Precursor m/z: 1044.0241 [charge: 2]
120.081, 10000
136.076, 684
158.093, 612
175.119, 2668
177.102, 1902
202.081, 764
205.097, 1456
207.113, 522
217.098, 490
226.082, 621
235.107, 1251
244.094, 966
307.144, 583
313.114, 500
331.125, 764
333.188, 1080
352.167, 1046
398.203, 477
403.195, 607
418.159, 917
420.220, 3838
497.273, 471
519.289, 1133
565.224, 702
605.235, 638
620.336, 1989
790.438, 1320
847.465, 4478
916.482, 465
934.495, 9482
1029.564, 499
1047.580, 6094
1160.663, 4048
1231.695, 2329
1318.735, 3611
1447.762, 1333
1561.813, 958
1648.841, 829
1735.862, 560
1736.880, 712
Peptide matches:
#1 GFFSSNESALLSGGLTVSGTR - 0.99
PTMs: none
Chemical formula: C90H143N25O32
Calculated monoisotopic mass: 2086.0331 Da
Cleavages seen: 17 of 20
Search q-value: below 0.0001
Protein's organism: Proteus mirabilis
Observed mass: 2086.034 Da
Order not shown by the fragments: G1-F2, G14-L15, G19-T20
Ion assignments:
F immonium 120.081
y10 934.495
y11 1047.580
y9 847.465
y12 1160.663
y4 420.220
y14 1318.735
y1 175.119
y13 1231.695
y6 620.336
a2 177.102
b2 205.097
y15 1447.762
y8 790.438
internal FS 235.107
y5 519.289
y3 333.188
b3 352.167
internal NE 244.094
y16 1561.813
internal SSNE 418.159
y17 1648.841
internal SN 202.081
internal SNE 331.125
internal NE-H2O 226.082
y1-NH3 158.093
y4-NH3 403.195
internal FS-CO 207.113
internal SNE-H2O 313.114
y11-H2O 1029.564
internal FS-H2O 217.098
y10-H2O 916.482

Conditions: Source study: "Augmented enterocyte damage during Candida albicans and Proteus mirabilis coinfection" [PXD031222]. Organisms in this study: Candida albicans and Proteus mirabilis HI4320. The sample: strain: HI4320; medium: KBM cell culture medium; treatment: none (unconditioned medium); time: 5 h. Proteins were cut into peptides with trypsin. Analysis was carried out on Q Exactive HF.